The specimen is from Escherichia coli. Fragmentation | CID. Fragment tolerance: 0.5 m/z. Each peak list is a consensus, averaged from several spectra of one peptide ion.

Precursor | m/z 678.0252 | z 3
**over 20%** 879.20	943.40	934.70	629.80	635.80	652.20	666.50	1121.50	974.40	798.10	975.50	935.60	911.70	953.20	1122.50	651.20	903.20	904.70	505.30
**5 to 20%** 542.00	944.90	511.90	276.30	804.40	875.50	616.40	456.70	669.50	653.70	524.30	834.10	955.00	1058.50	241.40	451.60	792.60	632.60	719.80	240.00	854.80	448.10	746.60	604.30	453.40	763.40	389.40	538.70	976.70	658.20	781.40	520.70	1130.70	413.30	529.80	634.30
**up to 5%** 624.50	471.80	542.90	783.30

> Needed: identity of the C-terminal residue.
Lysine, i.e. K.

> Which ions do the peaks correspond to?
{"276.30": "y2", "669.50": "y5", "798.10": "y6", "911.70": "y7", "1058.50": "y8", "529.80": "y8²⁺", "448.10": "y11³⁺", "471.80": "y12³⁺", "616.40": "y15³⁺", "505.30": "b4", "804.40": "b7", "974.40": "b9", "1121.50": "b10", "746.60": "b13²⁺", "879.20": "b15²⁺", "943.40": "b16²⁺", "524.30": "y4-NH3", "781.40": "y6-NH3", "520.70": "y8-H2O²⁺", "934.70": "b16-H2O²⁺", "975.50": "b9+i", "1122.50": "b10+i"}

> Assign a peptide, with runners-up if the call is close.
1. ANYRDALVAFLEQHKEK (high, 99%)

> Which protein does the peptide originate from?
Histidine--tRNA ligase (hisS, P60906), residues 175 to 191.

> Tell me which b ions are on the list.
b4, b7, b9, b10, b13, b15 and b16.

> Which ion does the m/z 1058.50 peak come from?
The annotation at m/z 1058.50 is y8, which stands for the last 8 residues (FLEQHKEK), charge 1+.

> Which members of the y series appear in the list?
y2, y5, y6, y7, y8, y11, y12 and y15.